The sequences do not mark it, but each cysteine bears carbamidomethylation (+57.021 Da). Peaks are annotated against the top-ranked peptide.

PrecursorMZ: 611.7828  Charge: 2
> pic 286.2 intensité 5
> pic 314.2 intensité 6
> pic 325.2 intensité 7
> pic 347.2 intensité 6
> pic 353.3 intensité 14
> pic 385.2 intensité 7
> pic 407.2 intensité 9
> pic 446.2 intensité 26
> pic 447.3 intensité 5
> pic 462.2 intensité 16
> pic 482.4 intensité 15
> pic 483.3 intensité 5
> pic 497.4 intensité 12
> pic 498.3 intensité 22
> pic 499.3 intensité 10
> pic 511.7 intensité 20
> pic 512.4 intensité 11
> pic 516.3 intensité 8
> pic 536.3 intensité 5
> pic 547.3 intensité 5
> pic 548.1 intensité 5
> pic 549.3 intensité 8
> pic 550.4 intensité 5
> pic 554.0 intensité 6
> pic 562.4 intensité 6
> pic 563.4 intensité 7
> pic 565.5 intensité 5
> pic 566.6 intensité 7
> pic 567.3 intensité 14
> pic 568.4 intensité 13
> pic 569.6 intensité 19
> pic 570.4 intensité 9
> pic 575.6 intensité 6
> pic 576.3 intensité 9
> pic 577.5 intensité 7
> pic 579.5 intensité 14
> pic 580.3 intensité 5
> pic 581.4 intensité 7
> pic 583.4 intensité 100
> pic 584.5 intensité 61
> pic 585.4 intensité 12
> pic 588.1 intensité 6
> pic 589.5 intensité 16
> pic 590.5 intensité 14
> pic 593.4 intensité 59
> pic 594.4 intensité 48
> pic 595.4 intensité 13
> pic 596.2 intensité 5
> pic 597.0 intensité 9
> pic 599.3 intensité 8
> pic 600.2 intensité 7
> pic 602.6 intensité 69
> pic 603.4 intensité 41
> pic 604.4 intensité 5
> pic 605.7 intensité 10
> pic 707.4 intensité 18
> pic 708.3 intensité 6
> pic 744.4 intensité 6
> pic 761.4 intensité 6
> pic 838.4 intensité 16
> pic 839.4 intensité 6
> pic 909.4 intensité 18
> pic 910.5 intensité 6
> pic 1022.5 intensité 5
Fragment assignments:
462.2 → y4
593.4 → y5
707.4 → y6
838.4 → y7
909.4 → y8
1022.5 → y9
511.7 → y9++
314.2 → b3
385.2 → b4
516.3 → b5
761.4 → b7
446.2 → y8-H2O++
567.3 → y10-H2O++
498.3 → b5-H2O
744.4 → b7-NH3
286.2 → a3
576.3 → y5-NH3 or y10++
602.6 → precursor-H2O++
499.3 → b5-H2O isotope
708.3 → y6 isotope
839.4 → y7 isotope
910.5 → y8 isotope
Interpretation: AEIAMNMGETR (prob. 0.99)
Mass error: +2.3 ppm

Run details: Experimental condition: run type: standard; material: synthetic tryptic peptide pool. Fragmentation was carried out by CID, with Orbitrap Fusion ETD as the instrument. Fragment tolerance: 0.5 m/z. Source: synthetic peptides.